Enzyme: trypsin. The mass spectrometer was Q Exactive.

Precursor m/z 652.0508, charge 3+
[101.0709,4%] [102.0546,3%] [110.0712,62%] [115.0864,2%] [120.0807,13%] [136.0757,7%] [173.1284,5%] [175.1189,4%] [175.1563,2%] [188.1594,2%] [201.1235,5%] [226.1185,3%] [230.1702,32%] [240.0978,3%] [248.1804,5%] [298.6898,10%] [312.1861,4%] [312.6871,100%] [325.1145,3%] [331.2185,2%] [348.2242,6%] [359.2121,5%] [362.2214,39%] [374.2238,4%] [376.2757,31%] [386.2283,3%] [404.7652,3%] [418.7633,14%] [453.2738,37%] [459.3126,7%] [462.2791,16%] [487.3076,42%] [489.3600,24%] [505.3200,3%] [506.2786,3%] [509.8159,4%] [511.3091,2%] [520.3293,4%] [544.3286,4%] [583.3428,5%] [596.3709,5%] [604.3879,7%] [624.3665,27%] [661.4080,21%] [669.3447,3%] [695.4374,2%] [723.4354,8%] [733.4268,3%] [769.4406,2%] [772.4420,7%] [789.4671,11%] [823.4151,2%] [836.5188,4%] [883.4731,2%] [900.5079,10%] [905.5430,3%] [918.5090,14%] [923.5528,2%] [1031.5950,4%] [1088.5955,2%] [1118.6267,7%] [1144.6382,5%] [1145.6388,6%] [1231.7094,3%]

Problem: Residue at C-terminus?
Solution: K, that is, lysine.

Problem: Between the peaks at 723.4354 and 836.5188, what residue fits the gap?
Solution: The gap is 113.0834, which matches leucine or isoleucine (L/I), residue mass 113.0841.

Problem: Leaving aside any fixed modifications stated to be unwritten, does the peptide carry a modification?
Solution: Yes. What should be reported: a TMT 6/10/11-plex tag on the N-terminus and a TMT 6/10/11-plex tag on K14.

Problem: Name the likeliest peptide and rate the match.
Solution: (tmt)-SGIHVLSIEQGDLK(tmt)
Assignment confidence: 99%

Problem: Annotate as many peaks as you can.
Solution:
ion	m/z
imm Q	101.0709
imm E	102.0546
imm H	110.0712
internal-LS-28	173.1284
internal-LS	201.1235
cleaved tag	230.1702
b4^2	312.6871
b5^2	362.2214
b2	374.2238
y1	376.2757
y5-18^2	386.2283
b6^2	418.7633
b7-18^2	453.2738
a3	459.3126
b7^2	462.2791
b3	487.3076
y2	489.3600
b8-18^2	509.8159
b9^2	583.3428
a4	596.3709
y3	604.3879
b4	624.3665
y4	661.4080
a5	695.4374
b5	723.4354
y5-17	772.4420
y5	789.4671
b6	836.5188
b7-18	905.5430
y6	918.5090
b7	923.5528
y7	1031.5950
y8	1118.6267
y9	1231.7094

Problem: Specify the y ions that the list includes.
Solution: y1, y2, y3, y4, y5, y6, y7, y8 and y9.

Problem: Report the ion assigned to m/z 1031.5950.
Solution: What appears at m/z 1031.5950 is y7, namely the last 7 residues (IEQGDLK), charge 1+.